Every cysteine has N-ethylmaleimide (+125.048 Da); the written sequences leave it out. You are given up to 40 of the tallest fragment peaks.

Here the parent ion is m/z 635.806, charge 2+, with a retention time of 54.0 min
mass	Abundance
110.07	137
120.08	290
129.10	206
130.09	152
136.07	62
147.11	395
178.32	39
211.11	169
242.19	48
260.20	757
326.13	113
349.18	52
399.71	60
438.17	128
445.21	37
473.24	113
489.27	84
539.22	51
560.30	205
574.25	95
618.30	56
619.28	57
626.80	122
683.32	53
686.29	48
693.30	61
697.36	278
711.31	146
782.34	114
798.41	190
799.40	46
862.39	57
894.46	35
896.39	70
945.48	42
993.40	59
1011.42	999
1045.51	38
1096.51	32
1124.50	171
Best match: LN(-17.03)DFTHANDIK
How sure: favoured, 75%
Could also be: nothing close
Precursor neutral mass: 1269.597 Da
Explained peaks:
110.07 immonium H
120.08 immonium F
129.10 y(1)-H2O+
130.09 y(1)-NH3+
147.11 y(1)+
211.11 b(2)+
242.19 y(2)-H2O+
260.20 y(2)+
326.13 b(3)+
349.18 y(6)++
399.71 y(7)++
438.17 HAND internal
473.24 y(8)++
489.27 y(4)+
560.30 y(5)+
574.25 b(5)+
626.80 precursor-H2O++
683.32 a(6)+
693.30 b(6)-H2O+
697.36 y(6)+
711.31 b(6)+
782.34 b(7)+
798.41 y(7)+
896.39 b(8)+
945.48 y(8)+
993.40 b(9)-H2O+
1011.42 b(9)+
1124.50 b(10)+

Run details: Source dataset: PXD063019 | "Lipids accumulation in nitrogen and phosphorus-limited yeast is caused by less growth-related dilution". Organisms in this study: Yarrowia lipolytica and Rhodotorula toruloides. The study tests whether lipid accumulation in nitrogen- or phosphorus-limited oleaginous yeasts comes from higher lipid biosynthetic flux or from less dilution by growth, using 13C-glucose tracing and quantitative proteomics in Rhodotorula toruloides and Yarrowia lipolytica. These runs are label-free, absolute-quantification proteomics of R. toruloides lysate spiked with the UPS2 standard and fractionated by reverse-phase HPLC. Proteins were digested with trypsin. Ions fragmented via HCD.